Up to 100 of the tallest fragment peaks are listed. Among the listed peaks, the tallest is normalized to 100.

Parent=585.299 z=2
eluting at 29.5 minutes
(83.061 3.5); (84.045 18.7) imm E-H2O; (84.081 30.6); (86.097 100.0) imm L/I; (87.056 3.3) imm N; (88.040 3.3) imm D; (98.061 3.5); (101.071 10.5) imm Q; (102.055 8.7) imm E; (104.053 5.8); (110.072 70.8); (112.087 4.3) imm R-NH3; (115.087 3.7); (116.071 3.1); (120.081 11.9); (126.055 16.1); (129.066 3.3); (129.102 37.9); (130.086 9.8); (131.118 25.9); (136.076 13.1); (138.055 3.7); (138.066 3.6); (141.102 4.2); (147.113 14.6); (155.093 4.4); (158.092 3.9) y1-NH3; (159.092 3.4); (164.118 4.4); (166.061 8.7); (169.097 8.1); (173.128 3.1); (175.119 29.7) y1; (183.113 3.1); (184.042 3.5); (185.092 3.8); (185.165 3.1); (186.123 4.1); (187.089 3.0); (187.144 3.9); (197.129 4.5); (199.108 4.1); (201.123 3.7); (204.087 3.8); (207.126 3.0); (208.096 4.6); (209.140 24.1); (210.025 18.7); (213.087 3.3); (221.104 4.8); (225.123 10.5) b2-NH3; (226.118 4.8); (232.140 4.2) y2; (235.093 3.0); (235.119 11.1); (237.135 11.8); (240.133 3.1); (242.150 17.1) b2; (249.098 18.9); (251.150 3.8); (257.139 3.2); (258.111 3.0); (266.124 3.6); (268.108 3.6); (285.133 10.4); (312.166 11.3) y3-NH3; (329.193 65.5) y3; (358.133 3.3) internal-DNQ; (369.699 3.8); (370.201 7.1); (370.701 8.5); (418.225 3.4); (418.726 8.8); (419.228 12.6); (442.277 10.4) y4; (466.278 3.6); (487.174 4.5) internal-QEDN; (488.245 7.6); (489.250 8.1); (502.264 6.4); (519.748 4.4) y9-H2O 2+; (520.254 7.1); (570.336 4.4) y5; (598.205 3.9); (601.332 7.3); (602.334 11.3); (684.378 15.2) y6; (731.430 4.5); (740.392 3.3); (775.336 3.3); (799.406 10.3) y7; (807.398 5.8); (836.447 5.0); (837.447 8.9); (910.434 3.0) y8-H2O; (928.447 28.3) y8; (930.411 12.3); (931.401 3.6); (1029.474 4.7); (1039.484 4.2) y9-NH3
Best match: LQEDNQIPGR [99%]
PTMs: none
Molecular formula: C48H80N16O18
Monoisotopic mass: 1168.5836 Da
Intensity explained: 38%
Bonds covered: 8 of 9
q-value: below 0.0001
Precursor neutral mass: 1168.583 Da
Order taken from the database: L1-Q2

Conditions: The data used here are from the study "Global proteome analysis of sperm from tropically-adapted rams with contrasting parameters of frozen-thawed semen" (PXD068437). The sample was sourced from Ovis aries. The sample: strain: hair sheep. The protease used was trypsin. Instrument of acquisition: Q Exactive Plus.